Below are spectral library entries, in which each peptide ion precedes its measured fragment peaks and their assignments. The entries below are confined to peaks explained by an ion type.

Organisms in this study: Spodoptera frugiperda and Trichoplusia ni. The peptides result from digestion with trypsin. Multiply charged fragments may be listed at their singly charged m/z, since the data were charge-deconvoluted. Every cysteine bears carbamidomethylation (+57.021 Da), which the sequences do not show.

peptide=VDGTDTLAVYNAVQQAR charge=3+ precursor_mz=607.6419
136.076 81 imm. Y
175.119 16 y1+
215.103 9 b2+
246.156 9 y2+
278.114 19 int(YN)
349.149 5 int(YNA)
374.215 22 y3+
475.250 6 y8++
485.252 5 y4-NH3+
502.273 91 y4+
601.343 96 y5+
672.383 60 y6+
702.328 7 b7+
755.359 34 b8-H2O+
773.371 25 b8+
786.425 100 y7+
854.425 9 b9-H2O+
872.435 7 b9+
932.461 20 y8-NH3+
949.487 98 y8+
1048.556 27 y9+
1119.596 16 y10+
Conf.: 0.99

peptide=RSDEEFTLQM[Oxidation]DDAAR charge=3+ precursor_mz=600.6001
120.081 45 imm. F
175.119 13 y1+
265.117 18 y5-H2O++
402.670 16 y7-H2O++
424.186 14 b7-H2O++
432.220 17 y4+
547.252 48 y5+
583.276 12 y10-H2O++
617.258 100 b5+
630.290 25 y6-CH4SO+
694.286 53 y6+
736.331 13 a6+
758.344 56 y7-CH4SO+
764.320 69 b6+
822.342 39 y7+
847.362 83 b7-H2O+
865.377 80 b7+
Conf.: 0.99